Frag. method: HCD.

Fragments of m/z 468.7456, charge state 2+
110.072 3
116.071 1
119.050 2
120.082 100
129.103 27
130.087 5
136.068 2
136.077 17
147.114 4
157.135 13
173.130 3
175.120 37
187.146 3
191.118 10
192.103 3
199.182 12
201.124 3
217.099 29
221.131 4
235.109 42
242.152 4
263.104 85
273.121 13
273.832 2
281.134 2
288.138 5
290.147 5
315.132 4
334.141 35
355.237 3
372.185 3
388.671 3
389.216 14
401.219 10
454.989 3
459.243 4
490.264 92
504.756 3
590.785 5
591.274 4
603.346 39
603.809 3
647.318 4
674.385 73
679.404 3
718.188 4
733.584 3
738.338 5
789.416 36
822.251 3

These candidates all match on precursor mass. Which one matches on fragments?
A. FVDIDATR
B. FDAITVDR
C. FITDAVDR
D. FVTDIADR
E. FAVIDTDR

B, sequence FDAITVDR. Matching the b and y ions to the spectrum gives 2 for A, 9 for B, 5 for C, 3 for D and 3 for E.

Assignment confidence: very strong, 99%
What each peak is:
| m/z | ion |
|---|---|
| 120.082 | immonium F |
| 173.130 | int. TV-CO |
| 175.120 | y1 |
| 201.124 | int. TV |
| 235.109 | a2 |
| 263.104 | b2 |
| 273.121 | y2-NH3 |
| 290.147 | y2 |
| 334.141 | b3 |
| 372.185 | y3-NH3 |
| 389.216 | y3 |
| 490.264 | y4 |
| 603.346 | y5 |
| 674.385 | y6 |
| 789.416 | y7 |